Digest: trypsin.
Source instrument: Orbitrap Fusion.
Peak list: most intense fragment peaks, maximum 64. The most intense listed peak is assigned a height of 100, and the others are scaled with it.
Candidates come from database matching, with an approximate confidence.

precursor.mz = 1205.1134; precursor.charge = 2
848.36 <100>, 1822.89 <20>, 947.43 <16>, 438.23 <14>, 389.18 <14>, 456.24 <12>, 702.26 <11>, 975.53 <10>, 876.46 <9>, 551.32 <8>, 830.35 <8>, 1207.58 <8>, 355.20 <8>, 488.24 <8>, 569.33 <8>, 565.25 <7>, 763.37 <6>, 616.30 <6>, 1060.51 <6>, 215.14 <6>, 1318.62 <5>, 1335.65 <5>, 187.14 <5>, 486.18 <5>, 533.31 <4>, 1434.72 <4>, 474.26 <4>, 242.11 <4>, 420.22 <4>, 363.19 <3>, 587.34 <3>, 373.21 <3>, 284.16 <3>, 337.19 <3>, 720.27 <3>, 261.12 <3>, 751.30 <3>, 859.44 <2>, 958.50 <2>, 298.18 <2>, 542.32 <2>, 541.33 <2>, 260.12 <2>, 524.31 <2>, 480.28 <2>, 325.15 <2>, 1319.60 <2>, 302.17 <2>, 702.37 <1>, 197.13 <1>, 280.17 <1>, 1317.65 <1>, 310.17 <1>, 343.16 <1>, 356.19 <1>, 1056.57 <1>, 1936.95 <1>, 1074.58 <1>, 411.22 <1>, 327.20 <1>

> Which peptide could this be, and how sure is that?
TLSATLPYQVQFLVPGESDTDK
Probability correct: 99%

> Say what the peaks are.
y8 848.36, y16 1822.89, y9 947.43, int PYQ 389.18, b5-18 456.24, y8-18 830.35, y11 1207.58, b4-18 355.20, b6-18 569.33, y5 565.25, int PYQVQF 763.37, int PYQVQ 616.30, y10 1060.51, b2 215.14, y12-17 1318.62, y12 1335.65, a2 187.14, y13 1434.72, b5 474.26, int SAT-18 242.11, y3 363.19, b6 587.34, b4 373.21, b3-18 284.16, int PY 261.12, y7 751.30, int SAT 260.12, b3 302.17, b2-18 197.13, int QVQ 356.19, b10-18 1056.57, b10 1074.58

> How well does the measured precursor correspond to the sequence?
The expected m/z is 1205.1128, making the error +0.5 ppm.